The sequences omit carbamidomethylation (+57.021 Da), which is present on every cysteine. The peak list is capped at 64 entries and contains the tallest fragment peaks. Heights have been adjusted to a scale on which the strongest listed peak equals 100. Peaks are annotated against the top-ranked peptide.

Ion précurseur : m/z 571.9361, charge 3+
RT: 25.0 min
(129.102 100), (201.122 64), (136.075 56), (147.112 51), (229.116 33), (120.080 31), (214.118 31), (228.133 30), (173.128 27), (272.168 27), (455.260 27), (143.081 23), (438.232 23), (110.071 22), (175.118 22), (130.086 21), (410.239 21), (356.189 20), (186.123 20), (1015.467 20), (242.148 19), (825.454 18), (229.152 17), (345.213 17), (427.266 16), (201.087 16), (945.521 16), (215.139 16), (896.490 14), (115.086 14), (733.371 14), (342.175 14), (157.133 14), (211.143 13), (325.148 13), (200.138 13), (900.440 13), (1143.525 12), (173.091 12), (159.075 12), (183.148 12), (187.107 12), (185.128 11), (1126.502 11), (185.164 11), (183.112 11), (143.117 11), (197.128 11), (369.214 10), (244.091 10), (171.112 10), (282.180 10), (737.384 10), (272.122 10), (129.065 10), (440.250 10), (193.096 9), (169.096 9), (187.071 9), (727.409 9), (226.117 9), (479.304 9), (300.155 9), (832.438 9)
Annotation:
147.112,y1+
737.384,y6+
900.440,y7+
1015.467,y8+
1143.525,y9+
229.116,b2+
300.155,b3+
129.102,y1-H2O+
130.086,y1-NH3+
1126.502,y9-NH3+
201.122,a2+
214.118,internal AAA
272.122,internal EAA
120.080,imm F
136.075,imm Y
Plausible peptides:
* VEAAAEQDYEEFGKK [0.99]
Calculated mass: 1712.7893 Da | Intensity explained: 39% | Bond coverage: 7 of 14 | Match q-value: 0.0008 | Neutral mass: 1712.786 Da | Cleavage: one end was not made by the enzyme | Order taken from the database: V1-E2, A4-E6, E10-K14

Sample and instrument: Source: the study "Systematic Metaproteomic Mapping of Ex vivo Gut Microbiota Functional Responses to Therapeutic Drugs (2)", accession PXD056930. Conditions of this sample: organism: human gut metagenome; material: feces (ex vivo cultured gut microbiota). The digestion used trypsin. Instrument = Orbitrap Exploris 480; fragmentation = HCD.